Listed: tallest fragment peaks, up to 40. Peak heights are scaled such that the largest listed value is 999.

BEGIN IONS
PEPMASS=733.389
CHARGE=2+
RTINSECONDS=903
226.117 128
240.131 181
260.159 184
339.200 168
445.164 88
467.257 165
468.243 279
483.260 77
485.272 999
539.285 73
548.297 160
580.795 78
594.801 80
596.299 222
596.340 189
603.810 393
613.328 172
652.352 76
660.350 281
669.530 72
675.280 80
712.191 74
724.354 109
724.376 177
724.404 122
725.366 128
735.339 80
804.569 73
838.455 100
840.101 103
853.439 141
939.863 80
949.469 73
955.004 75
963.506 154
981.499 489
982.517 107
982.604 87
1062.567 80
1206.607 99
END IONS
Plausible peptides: {"EKPQLQEQPQLQ": 0.99}
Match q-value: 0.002
Observed mass: 1464.763 Da
Ions assigned:
226.117: int(PQ)
240.131: b2-H2O
260.159: y2
339.200: int(PQL)
467.257: y4-H2O
468.243: y4-NH3
483.260: b4
485.272: y4
594.801: b10-H2O^2
596.299: y5-NH3
596.340: b5
603.810: b10^2
613.328: y5
660.350: b11^2
724.354: y6-H2O
724.376: parent-H2O^2
724.404: b6
853.439: b7
981.499: b8
1206.607: b10

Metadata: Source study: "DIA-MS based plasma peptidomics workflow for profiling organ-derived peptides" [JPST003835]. The origin of the sample is Mus musculus. Sample conditions: material: kidney; extract: endogenous peptide extract. Protease digestion: not performed. Instrument | timsTOF HT.